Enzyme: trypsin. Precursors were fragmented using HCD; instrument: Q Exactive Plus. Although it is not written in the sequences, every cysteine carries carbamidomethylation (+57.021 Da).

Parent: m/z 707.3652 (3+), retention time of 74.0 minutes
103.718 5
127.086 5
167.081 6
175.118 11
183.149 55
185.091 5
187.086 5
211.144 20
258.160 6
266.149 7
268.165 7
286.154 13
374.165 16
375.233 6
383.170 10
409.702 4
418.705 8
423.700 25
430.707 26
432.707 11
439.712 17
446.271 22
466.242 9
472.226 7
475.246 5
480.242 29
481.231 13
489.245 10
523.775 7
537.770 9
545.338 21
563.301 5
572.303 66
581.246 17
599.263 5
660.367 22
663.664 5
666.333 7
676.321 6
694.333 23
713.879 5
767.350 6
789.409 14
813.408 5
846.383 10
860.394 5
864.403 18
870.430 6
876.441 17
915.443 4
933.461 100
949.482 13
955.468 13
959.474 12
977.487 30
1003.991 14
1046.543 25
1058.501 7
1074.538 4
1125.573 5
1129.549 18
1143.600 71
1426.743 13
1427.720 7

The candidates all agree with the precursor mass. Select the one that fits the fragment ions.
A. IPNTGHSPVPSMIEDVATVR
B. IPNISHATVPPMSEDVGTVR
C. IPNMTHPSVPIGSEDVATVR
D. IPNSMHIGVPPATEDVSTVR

Answer: C

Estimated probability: 99%
Annotation: 167.081 -> internal PS-H2O, 175.118 -> y1, 183.149 -> a2, 185.091 -> internal PS, 211.144 -> b2, 268.165 -> internal PIG, 375.233 -> y3, 430.707 -> b8-H2O 2+, 439.712 -> b8 2+, 446.271 -> y4, 480.242 -> b9-H2O 2+, 489.245 -> b9 2+, 523.775 -> y10 2+, 537.770 -> b10 2+, 545.338 -> y5, 563.301 -> y11-H2O 2+, 572.303 -> y11 2+, 581.246 -> internal PNMTH, 599.263 -> internal PIGSED, 660.367 -> y6, 666.333 -> b13 2+, 676.321 -> b6-H2O, 694.333 -> b6, 713.879 -> y14 2+, 789.409 -> y7, 876.441 -> y8, 915.443 -> y9-H2O, 933.461 -> y9, 955.468 -> y18 2+, 959.474 -> b9-H2O, 977.487 -> b9, 1003.991 -> y19 2+, 1046.543 -> y10, 1074.538 -> b10, 1143.600 -> y11, 1426.743 -> y14